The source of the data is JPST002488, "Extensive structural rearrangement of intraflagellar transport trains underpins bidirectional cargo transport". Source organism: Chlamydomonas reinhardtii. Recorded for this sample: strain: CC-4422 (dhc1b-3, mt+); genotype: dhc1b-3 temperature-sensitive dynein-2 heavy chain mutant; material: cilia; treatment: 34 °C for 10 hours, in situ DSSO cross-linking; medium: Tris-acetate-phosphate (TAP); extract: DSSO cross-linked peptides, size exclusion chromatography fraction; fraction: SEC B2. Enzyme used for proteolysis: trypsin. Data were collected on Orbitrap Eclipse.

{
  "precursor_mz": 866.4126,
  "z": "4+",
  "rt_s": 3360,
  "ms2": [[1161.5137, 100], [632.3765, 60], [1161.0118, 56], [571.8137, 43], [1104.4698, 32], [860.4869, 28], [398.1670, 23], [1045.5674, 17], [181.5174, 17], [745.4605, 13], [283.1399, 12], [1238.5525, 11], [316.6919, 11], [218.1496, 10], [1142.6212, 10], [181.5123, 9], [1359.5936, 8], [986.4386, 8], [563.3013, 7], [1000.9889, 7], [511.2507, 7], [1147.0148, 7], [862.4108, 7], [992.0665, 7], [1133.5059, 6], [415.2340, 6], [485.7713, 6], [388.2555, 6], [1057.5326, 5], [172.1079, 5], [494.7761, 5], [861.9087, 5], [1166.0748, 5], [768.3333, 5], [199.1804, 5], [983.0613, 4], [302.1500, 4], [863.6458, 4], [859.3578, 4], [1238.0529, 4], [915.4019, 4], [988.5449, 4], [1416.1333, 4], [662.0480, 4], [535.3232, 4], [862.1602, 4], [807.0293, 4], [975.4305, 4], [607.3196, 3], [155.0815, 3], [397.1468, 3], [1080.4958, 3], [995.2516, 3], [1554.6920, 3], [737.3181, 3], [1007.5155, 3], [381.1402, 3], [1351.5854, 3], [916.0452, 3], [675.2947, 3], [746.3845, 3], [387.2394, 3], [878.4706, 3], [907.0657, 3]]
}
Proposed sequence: LIDEHC[Carbamidomethyl]FAFSELYDAHGSDLPGQDLPFGLAK
Confidence: 0.99
Elemental formula: C157H228N38O49S
Mass error: -0.7 ppm
Matched intensity: 83%
Bond coverage: 16 of 30
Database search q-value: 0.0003
Organism: Chlamydomonas reinhardtii
Precursor neutral mass: 3461.621 Da
Peaks accounted for:
- b20^2+ 13C, 1161.5137
- y6, 632.3765
- b20^2+, 1161.0118
- y11^2+, 571.8137
- b19^2+, 1104.4698
- y8, 860.4869
- int(PGQD), 398.1670
- y10, 1045.5674
- y7, 745.4605
- int(PGQ), 283.1399
- b22^2+ 13C, 1238.5525
- y6^2+, 316.6919
- y2, 218.1496
- y11, 1142.6212
- b24^2+, 1359.5936
- b8, 986.4386
- y11-NH3^2+, 563.3013
- y19^2+, 1000.9889
- int(PGQDL), 511.2507
- precursor-NH3^4+ 13C, 862.4108
- b9, 1133.5059
- int(LPFG), 415.2340
- y9-H2O^2+, 485.7713
- y4, 388.2555
- y20^2+, 1057.5326
- y9^2+, 494.7761
- precursor-H2O^4+, 861.9087
- b6, 768.3333
- a2, 199.1804
- int(PFG), 302.1500
- b22^2+, 1238.0529
- b7, 915.4019
- y9, 988.5449
- b25^2+, 1416.1333
- y5, 535.3232
- precursor-NH3^4+, 862.1602
- int(PG), 155.0815
- int(HGSD), 397.1468
- b11^2+, 675.2947